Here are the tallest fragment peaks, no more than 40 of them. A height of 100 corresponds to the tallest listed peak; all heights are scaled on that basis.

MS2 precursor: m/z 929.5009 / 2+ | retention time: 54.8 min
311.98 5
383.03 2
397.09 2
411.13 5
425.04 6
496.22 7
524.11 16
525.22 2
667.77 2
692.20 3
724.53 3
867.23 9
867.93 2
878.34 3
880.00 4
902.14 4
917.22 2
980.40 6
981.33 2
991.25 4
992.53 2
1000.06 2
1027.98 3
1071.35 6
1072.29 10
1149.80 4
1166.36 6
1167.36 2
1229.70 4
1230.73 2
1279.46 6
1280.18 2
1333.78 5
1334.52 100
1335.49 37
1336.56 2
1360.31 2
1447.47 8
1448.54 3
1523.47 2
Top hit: VPDVIPAWLGLQAYGMK
Match confidence: 0.99
Other contenders: -
PTMs: none | Error: +0.7 ppm | Share of listed intensity explained: 76% | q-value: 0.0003 | Source protein: Tetratricopeptide TPR_2 repeat protein (Amuc_1240, B2URI0) | Organism: Akkermansia muciniphila | Observed mass: 1856.987 Da
Fragment matches: [(867.23, "y8"), (980.40, "y9"), (1166.36, "y10"), (1334.52, "y12"), (667.77, "y12++"), (1447.47, "y13"), (880.00, "y16++"), (311.98, "b3"), (411.13, "b4"), (524.11, "b5"), (692.20, "b7"), (878.34, "b8"), (991.25, "b9"), (383.03, "a4"), (496.22, "a5"), (525.22, "b5 iso1"), (981.33, "y9 iso1"), (1167.36, "y10 iso1"), (1335.49, "y12 iso1"), (1448.54, "y13 iso1")]

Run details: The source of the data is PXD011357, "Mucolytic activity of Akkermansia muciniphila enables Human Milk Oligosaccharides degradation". Sample: Akkermansia muciniphila ATCC BAA-835. Sample details: strain: Muc T (ATCC BAA-835); material: cells; genotype: wild type; medium: basal medium with 0.5% purified mucin; time: 15 h. The protein sample was treated with trypsin for digestion. The spectra come from LTQ Orbitrap, and fragmentation was by CID. The fragment scans are low resolution (about ±0.5 m/z).